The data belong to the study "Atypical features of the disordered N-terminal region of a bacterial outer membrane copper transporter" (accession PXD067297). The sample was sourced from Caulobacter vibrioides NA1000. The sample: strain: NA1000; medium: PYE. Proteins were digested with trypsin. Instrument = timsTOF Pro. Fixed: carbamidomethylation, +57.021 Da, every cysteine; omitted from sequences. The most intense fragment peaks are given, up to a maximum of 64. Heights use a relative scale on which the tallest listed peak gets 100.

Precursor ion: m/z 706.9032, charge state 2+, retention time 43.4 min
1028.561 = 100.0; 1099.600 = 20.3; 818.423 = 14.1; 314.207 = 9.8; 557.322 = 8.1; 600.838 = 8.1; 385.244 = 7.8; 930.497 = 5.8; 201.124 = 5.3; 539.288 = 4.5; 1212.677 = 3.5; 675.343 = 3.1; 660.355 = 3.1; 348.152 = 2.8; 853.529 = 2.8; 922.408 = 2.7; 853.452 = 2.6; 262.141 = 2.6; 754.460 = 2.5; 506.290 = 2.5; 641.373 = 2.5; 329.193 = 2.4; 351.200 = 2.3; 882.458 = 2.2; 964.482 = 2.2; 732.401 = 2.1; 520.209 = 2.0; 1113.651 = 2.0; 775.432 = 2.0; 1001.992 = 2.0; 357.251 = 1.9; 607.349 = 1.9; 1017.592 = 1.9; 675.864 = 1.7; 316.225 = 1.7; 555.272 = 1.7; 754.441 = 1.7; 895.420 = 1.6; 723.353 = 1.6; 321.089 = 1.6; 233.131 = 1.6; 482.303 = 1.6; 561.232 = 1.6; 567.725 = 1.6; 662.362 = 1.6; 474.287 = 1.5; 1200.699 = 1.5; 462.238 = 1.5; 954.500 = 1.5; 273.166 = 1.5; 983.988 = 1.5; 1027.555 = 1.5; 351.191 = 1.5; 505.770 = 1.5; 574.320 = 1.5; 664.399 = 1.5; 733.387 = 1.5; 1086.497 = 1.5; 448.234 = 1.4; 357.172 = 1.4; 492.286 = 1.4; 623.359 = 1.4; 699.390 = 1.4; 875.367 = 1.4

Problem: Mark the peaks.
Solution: 262.141 is y2, 474.287 is y4, 660.355 is y6, 818.423 is y8, 1028.561 is y10, 1099.600 is y11, 1212.677 is y12, 201.124 is b2, 314.207 is b3, 385.244 is b4, 482.303 is b5, 664.399 is b7-H2O, 357.251 is a4

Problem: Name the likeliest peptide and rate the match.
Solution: SILAPISAGELVDK
Confidence in the match: secure

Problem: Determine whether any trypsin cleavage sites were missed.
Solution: No missed sites.

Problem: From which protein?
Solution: Uncharacterized protein (CCNA_01929, A0A0H3C938), residues 2 to 15.

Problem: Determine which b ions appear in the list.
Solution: b2, b3, b4 and b5.

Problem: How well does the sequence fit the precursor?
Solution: The error is -0.3 ppm relative to the theoretical m/z of 706.9034.